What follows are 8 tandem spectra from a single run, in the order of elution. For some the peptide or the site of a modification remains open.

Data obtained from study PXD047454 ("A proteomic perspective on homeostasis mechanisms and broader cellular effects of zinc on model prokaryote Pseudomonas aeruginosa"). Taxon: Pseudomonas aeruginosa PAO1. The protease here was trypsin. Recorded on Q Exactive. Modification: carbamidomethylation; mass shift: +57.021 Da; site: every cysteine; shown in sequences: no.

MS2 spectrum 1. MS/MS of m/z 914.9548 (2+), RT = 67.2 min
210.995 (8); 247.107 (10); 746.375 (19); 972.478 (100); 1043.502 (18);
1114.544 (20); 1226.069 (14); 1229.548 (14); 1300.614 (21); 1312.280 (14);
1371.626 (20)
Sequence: TAATLAADAAPEPANSTTR, probability 90%
Bonds covered: 7 of 18 | From protein: Probable major facilitator superfamily (MFS) transporter (PA3749, Q9HXP5) | Protein positions: 2-20 | Neutral mass: 1827.895 Da
Peak annotations: 746.38 -> y7 | 972.48 -> y9 | 1043.50 -> y10 | 1114.54 -> y11 | 1229.55 -> y12 | 1300.61 -> y13 | 1371.63 -> y14

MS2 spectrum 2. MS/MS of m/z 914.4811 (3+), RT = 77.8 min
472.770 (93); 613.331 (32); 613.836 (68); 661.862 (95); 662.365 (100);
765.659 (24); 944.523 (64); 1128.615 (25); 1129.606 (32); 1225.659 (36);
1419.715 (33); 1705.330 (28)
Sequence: VEEQARPPVAAPSSPPPSPPPAPAAAPR, probability 60%
Neutral mass: 2740.421 Da
Peak annotations: 944.52 -> y10 | 472.77 -> y10²⁺ | 1128.62 -> y12 | 1225.66 -> y13 | 613.33 -> y13²⁺ | 661.86 -> y14²⁺ | 1419.72 -> b14 | 662.37 -> y14²⁺+i

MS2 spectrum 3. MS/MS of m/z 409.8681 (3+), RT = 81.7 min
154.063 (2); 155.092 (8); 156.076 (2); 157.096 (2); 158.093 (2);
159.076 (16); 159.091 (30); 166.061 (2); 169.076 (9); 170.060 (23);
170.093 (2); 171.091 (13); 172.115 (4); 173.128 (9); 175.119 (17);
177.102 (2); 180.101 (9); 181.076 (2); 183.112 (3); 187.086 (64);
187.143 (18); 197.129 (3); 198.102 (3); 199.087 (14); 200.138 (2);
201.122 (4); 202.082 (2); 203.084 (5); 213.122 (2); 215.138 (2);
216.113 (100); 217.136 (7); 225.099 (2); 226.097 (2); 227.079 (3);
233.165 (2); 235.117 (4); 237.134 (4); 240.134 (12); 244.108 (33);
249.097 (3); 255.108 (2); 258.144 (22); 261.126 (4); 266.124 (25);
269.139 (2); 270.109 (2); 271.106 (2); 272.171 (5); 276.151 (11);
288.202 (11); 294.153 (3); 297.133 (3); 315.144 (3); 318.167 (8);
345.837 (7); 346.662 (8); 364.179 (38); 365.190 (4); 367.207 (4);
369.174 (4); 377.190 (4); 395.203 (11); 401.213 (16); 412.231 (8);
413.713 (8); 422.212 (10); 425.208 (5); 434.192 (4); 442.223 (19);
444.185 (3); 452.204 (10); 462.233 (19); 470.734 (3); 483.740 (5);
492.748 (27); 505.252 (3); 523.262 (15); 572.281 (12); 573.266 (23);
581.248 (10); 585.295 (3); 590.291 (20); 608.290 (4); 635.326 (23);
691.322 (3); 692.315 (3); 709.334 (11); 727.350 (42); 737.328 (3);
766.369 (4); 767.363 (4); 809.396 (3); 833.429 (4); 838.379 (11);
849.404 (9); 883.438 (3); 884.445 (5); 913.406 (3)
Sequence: GWTGVHQWEK, probability 99%
Bonds covered: 7 of 9 | From protein: Cbb3-type cytochrome c oxidase subunit (ccoP1, Q9I3G5) | Protein positions: 101-110 | Neutral mass: 1226.582 Da
Peak annotations: 276.15 -> y2 | 462.23 -> y3 | 590.29 -> y4 | 727.35 -> y5 | 364.18 -> y5²⁺ | 413.71 -> y6²⁺ | 883.44 -> y7 | 442.22 -> y7²⁺ | 492.75 -> y8²⁺ | 244.11 -> b2 | 766.37 -> b7 | 258.14 -> y2-H2O | 572.28 -> y4-H2O | 573.27 -> y4-NH3 | 709.33 -> y5-H2O | 809.40 -> y6-NH3 | 483.74 -> y8-H2O²⁺ | 226.10 -> b2-H2O | 216.11 -> a2 | 157.10 -> GV internal | 159.08 -> TG internal | 237.13 -> VH internal | 266.12 -> HQ internal | 294.15 -> GVH internal | 315.14 -> QW internal | 365.19 -> VHQ internal | 395.20 -> TGVH internal | 422.21 -> GVHQ internal | 444.19 -> QWE internal | 452.20 -> HQW internal | 581.25 -> HQWE internal | 159.09 -> imm. W

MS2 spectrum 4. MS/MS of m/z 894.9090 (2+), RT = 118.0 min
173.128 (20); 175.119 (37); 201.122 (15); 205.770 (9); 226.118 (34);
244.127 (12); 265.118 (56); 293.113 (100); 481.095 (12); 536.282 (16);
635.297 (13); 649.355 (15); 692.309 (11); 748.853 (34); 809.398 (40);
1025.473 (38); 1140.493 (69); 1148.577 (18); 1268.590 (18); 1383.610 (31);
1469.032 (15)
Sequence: YEIDKDTDCLFVDR, probability 99%
Bonds covered: 9 of 13 | From protein: Inorganic pyrophosphatase (ppa, Q9HWZ6) | Protein positions: 31-44 | Neutral mass: 1787.803 Da
Peak annotations: 175.12 -> y1 | 536.28 -> y4 | 649.36 -> y5 | 809.40 -> y6 | 1025.47 -> y8 | 1140.49 -> y9 | 1268.59 -> y10 | 1383.61 -> y11 | 692.31 -> y11²⁺ | 748.85 -> y12²⁺ | 293.11 -> b2 | 265.12 -> a2 | 244.13 -> DK internal

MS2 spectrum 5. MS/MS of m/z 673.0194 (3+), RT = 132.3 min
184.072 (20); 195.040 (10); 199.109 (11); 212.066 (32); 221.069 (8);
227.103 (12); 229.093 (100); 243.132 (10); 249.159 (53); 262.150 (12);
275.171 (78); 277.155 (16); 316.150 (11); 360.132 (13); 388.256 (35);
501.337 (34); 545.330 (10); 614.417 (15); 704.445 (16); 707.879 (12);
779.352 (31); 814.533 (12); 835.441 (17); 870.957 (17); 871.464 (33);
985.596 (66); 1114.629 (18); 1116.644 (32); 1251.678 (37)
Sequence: IYAGPTYHAQAIEQLVSR, probability 90%
Bonds covered: 6 of 17 | From protein: Uncharacterized protein (PA2731, Q9I0B1) | Protein positions: 62-79 | Neutral mass: 2016.036 Da
Peak annotations: 262.15 -> y2 | 1114.63 -> y10 | 1251.68 -> y11 | 707.88 -> y12²⁺ | 835.44 -> y15²⁺ | 870.96 -> y16²⁺ | 277.16 -> b2 | 249.16 -> a2 | 871.46 -> y16²⁺+i
Likely co-fragmented peptide: NNMGNSLLLIGAK [z=2] - 229.09 -> b2 | 275.17 -> y3 | 360.13 -> b3 | 388.26 -> y4 | 501.34 -> y5 | 1116.64 -> y11

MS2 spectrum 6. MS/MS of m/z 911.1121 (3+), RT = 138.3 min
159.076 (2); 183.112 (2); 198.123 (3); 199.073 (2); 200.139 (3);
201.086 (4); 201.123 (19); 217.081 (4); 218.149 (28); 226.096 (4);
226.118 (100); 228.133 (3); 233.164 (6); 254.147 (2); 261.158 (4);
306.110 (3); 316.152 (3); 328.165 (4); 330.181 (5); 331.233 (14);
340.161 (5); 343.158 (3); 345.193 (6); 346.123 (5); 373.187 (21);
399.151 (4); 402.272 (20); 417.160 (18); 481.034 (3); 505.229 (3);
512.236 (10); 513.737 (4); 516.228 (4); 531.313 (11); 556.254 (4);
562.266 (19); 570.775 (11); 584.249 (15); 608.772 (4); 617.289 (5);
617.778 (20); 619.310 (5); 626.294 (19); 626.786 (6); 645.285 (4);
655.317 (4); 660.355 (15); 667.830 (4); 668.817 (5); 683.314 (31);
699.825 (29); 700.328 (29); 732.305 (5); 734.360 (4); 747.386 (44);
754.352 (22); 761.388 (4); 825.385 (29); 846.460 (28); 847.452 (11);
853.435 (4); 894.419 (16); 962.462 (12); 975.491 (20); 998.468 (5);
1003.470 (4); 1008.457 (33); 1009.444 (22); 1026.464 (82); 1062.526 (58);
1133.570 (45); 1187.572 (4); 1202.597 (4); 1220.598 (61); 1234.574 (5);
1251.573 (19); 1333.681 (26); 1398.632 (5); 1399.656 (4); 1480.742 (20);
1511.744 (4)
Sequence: DIAM[+15.9949]HVAASNPQFLSASEVSEEAIAK, probability 99%
Bonds covered: 19 of 25 | From protein: Elongation factor Ts (tsf, O82851) | Protein positions: 170-195 | Neutral mass: 2730.314 Da
Peak annotations: 218.15 -> y2 | 331.23 -> y3 | 402.27 -> y4 | 531.31 -> y5 | 660.36 -> y6 | 747.39 -> y7 | 846.46 -> y8 | 975.49 -> y9 | 1062.53 -> y10 | 1133.57 -> y11 | 1220.60 -> y12 | 1333.68 -> y13 | 1480.74 -> y14 | 853.44 -> y16²⁺ | 584.25 -> b5 | 683.31 -> b6 | 754.35 -> b7 | 825.39 -> b8 | 1026.46 -> b10 | 513.74 -> b10²⁺ | 562.27 -> b11²⁺ | 1251.57 -> b12 | 626.29 -> b12²⁺ | 1398.63 -> b13 | 699.83 -> b13²⁺ | 1511.74 -> b14 | 200.14 -> y2-H2O | 1202.60 -> y12-H2O | 761.39 -> b8-CH4SO | 894.42 -> b9-H2O | 962.46 -> b10-CH4SO | 1008.46 -> b10-H2O | 1009.44 -> b10-NH3 | 505.23 -> b10-NH3²⁺ | 1187.57 -> b12-CH4SO | 617.29 -> b12-H2O²⁺ | 617.78 -> b12-NH3²⁺ | 201.12 -> a2 | 556.25 -> a5 | 655.32 -> a6 | 998.47 -> a10 | 159.08 -> AS internal | 198.12 -> PQ-CO internal | 201.09 -> EA internal | 217.08 -> SE internal | 226.12 -> PQ internal | 233.16 -> FL-CO internal | 261.16 -> FL internal | 316.15 -> SEV internal | 340.16 -> NPQ internal | 346.12 -> SEE internal | 373.19 -> PQF internal | 417.16 -> SEEA internal | 700.33 -> b13²⁺+i

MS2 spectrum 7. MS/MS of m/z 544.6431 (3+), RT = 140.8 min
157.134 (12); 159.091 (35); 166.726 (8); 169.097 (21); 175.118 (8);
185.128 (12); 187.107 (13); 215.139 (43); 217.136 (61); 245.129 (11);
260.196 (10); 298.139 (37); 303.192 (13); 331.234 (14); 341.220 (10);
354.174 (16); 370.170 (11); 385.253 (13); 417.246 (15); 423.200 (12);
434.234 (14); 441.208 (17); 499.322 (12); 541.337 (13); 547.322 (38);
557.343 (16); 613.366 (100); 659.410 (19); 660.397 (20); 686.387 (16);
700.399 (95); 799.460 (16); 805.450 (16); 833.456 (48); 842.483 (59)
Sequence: FKLFPAEVSGGPAALK, probability 90%
Bonds covered: 6 of 15 | From protein: 2-dehydro-3-deoxy-phosphogluconate aldolase (eda, O68283) | Protein positions: 135-150 | Neutral mass: 1630.907 Da
Peak annotations: 260.20 -> y2 | 331.23 -> y3 | 499.32 -> y5 | 613.37 -> y7 | 700.40 -> y8 | 799.46 -> y9 | 833.46 -> b7 | 298.14 -> PAE internal

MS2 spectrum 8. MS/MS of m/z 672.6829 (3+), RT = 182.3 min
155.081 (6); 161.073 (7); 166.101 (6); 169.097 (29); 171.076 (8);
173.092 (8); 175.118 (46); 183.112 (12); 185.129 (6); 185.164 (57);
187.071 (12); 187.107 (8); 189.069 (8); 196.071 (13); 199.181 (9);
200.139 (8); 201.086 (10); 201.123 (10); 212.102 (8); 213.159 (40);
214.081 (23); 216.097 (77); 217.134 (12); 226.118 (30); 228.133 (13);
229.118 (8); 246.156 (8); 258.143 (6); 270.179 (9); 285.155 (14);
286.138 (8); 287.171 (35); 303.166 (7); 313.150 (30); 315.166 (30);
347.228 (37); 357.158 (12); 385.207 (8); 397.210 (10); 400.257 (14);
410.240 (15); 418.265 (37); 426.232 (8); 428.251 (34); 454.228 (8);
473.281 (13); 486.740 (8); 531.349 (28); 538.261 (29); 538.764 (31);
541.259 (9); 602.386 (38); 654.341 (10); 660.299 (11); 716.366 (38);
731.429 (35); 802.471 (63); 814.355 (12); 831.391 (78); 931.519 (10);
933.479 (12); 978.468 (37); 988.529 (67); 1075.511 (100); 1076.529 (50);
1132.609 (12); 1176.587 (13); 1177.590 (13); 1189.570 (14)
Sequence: GSSVLDLPAGMGEAEALASLK, probability 90%
Bonds covered: 8 of 20 | From protein: Glycine dehydrogenase (decarboxylating) 1 (gcvP1, Q9I137) | Protein positions: 56-76 | Neutral mass: 2015.027 Da
Peak annotations: 347.23 -> y3 | 418.27 -> y4 | 531.35 -> y5 | 602.39 -> y6 | 731.43 -> y7 | 802.47 -> y8 | 988.53 -> y10 | 1176.59 -> y12 | 400.26 -> y4-H2O | 201.12 -> y4-NH3²⁺ | 214.08 -> b3-H2O | 313.15 -> b4-H2O | 426.23 -> b5-H2O | 541.26 -> b6-H2O | 654.34 -> b7-H2O | 226.12 -> PAG internal | 357.16 -> PAGM internal | 385.21 -> AEAL internal | 397.21 -> DLPA internal | 1177.59 -> y12+i
Likely co-fragmented peptide: SGAVLVGMLNPFDNENIAR [z=3] - 175.12 -> y1 | 216.10 -> b3 | 246.16 -> y2 | 315.17 -> b4 | 428.25 -> b5 | 473.28 -> y4 | 716.37 -> y6 | 831.39 -> y7 | 978.47 -> y8 | 1075.51 -> y9